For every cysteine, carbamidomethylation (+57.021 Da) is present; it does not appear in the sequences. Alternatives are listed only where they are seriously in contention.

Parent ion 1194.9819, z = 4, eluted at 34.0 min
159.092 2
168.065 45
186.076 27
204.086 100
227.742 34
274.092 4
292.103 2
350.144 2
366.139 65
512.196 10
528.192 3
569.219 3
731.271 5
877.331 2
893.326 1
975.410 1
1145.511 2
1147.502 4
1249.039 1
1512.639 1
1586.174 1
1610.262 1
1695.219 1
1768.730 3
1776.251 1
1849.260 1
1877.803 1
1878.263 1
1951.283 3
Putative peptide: unidentified
Observed mass: 4775.898 Da

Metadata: Enzyme used for proteolysis: trypsin. Fragmentation method: HCD.